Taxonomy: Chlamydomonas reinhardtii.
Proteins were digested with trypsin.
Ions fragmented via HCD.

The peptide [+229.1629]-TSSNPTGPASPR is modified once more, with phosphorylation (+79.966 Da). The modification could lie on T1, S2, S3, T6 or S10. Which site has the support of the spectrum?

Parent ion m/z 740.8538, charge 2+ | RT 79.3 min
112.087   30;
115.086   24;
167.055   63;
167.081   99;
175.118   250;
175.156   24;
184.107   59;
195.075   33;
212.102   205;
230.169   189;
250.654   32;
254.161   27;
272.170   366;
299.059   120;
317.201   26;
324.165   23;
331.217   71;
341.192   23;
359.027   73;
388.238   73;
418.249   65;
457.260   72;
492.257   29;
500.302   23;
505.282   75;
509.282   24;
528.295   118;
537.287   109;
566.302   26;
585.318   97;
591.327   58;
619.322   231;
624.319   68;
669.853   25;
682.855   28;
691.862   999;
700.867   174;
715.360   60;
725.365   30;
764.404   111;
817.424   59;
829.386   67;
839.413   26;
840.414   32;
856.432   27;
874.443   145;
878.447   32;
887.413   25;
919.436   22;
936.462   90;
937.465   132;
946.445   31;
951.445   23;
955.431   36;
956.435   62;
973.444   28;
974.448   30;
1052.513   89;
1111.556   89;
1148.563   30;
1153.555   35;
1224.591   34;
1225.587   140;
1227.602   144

There is a fit between b6 at 817.424 and b7 at 874.443 and S10, and none between b6 at 817.424 and b7 at 874.443 and T6. Ion(s) b3 at 505.282, b4 at 619.322 and b7 at 874.443: match for S10, no match for S3. On the basis of b3 at 505.282, b4 at 619.322 and b7 at 874.443, the site that fits is S10, not S2. [+229.1629]-TSSNPTGPAS[+79.9663]PR, modified at S10.

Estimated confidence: confident, 99%
Marked peaks: 112.087 imm(R-NH3), 175.118 y1, 184.107 NP-CO internal, 212.102 NP internal, 230.169 cleaved tag, 254.161 y2-H2O, 272.170 y2, 331.217 b1, 341.192 y3-H3PO4, 418.249 b2, 505.282 b3, 509.282 y5-H3PO4, 566.302 y6-H3PO4, 591.327 a4, 619.322 b4, 691.862 precursor-H3PO4^2, 764.404 y8-H3PO4, 817.424 b6, 856.432 b7-H2O, 874.443 b7, 878.447 y9-H3PO4, 1052.513 y11-H3PO4, 1111.556 b10-H3PO4